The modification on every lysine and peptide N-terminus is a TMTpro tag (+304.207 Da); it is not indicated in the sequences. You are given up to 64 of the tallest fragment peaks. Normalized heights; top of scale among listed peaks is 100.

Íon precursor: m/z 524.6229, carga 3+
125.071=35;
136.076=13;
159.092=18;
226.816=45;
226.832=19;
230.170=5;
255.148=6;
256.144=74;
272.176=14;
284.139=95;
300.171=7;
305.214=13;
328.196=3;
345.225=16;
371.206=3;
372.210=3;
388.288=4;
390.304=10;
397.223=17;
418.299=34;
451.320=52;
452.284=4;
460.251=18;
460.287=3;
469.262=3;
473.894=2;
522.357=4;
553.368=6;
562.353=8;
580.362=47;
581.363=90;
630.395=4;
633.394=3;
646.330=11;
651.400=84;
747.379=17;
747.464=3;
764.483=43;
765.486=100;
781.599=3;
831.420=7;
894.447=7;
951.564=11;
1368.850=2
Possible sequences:
* LYPFTWDAVR | secure
Modifications: only the fixed ones | Molecular formula: C70[13C]7H111N15[15N]2O18 | Theoretical neutral mass: 1570.8469 Da | Error: +0.0 ppm | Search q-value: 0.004 | From protein: Maltose/maltodextrin-binding periplasmic protein (malE, P0AEX9) | Protein positions: 115-124 | Neutral mass: 1570.847 Da
Annotated peaks: 345.225: y3, 460.251: y4, 646.330: y5, 747.379: y6, 894.447: y7, 418.299: b1, 581.363: b2, 328.196: y3-NH3, 390.304: a1, 553.368: a2, 136.076: imm Y, 159.092: imm W, 305.214: tag ion

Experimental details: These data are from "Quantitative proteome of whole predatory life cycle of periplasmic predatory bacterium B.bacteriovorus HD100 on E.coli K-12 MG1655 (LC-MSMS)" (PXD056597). This sample is of Bdellovibrio bacteriovorus HD100 origin. Recorded for this sample: strain: HD100 and K-12 MG1655; material: cell pellet; genotype: wild type; medium: Ca/HEPES buffer. Digested with trypsin. Run on Orbitrap Fusion Lumos.